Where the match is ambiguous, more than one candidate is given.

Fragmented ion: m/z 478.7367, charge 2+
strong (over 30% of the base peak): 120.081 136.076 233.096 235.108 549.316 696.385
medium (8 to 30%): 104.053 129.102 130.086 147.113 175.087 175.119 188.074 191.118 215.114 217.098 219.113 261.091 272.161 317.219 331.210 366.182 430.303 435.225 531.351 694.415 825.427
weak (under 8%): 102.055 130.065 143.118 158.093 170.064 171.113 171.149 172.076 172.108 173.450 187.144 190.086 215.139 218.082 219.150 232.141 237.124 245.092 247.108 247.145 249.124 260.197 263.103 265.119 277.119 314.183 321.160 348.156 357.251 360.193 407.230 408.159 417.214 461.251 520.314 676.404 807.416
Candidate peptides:
1) MEFAFVGR: 0.99
Mods: none | Elemental formula: C44H65N11O11S | Calculated monoisotopic mass: 955.4586 Da | Intensity explained: 41% | Source protein: Probable GTP-binding protein EngB (engB, Q8RHK1) | Position in protein: 25-32 | Organism: Fusobacterium nucleatum | Measured neutral mass: 955.459 Da | Residues the ladder does not order: A4-F5
Assignments:
| m/z | ion |
|---|---|
| 102.055 | immonium E |
| 104.053 | immonium M |
| 120.081 | immonium F |
| 158.093 | y1-NH3 |
| 175.119 | y1 |
| 215.114 | y2-NH3 |
| 232.141 | y2 |
| 233.096 | a2 |
| 261.091 | b2 |
| 314.183 | y3-NH3 |
| 331.210 | y3 |
| 348.156 | internal EFA |
| 366.182 | internal FAF |
| 408.159 | b3 |
| 461.251 | y4-NH3 |
| 549.316 | y5 |
| 696.385 | y6 |
| 807.416 | y7-H2O |
| 825.427 | y7 |

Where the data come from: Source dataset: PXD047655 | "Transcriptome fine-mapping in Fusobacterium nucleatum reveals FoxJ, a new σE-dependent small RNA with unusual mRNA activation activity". Derived from Fusobacterium nucleatum subsp. nucleatum ATCC 23726. Sample details: strain: ATCC 23726; material: cells; genome: NZ_CP028109.1. Proteolysis was carried out with trypsin. Data were collected with HCD fragmentation on Orbitrap Fusion.